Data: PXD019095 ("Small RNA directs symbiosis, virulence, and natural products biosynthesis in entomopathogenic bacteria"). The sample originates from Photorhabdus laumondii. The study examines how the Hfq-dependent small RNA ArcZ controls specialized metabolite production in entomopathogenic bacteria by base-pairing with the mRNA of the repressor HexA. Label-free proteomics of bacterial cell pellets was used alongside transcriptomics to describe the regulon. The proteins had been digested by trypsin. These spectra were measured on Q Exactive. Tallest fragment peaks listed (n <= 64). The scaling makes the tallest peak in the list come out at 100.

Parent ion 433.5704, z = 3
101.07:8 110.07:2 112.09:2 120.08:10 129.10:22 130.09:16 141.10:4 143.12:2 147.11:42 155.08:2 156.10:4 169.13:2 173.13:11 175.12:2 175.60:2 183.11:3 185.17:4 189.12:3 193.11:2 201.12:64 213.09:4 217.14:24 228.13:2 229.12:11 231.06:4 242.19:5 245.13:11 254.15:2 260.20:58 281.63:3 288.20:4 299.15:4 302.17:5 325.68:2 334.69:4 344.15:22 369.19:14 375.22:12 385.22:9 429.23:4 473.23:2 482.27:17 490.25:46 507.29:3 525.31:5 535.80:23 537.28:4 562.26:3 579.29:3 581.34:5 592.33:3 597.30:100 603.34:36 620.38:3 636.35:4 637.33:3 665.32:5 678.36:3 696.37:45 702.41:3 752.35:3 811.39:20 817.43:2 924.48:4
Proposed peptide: DIRPDVLDDIK
Chance of being right: 99%
Alternative assignments: none
PTMs: none
Intensity explained: 77%
From protein: Myo-inosose-2 dehydratase (iolE, A0A6L9JEN4)
Species: Photorhabdus laumondii
Observed mass: 1297.689 Da
Fragment annotation:
y1 147.11
y2 260.20
y3 375.22
y4 490.25
y5 603.34
y5^2 302.17
y7 817.43
y9^2 535.80
y10^2 592.33
b2 229.12
b3 385.22
b3^2 193.11
b4 482.27
b5 597.30
b5^2 299.15
b6 696.37
b8 924.48
y1-H2O 129.10
y1-NH3 130.09
y2-H2O 242.19
y4-NH3 473.23
b5-H2O 579.29
b6-H2O 678.36
a2 201.12
internal PD 213.09
internal DD 231.06
internal LDD 344.15
internal RPD 369.19
imm R-NH3 112.09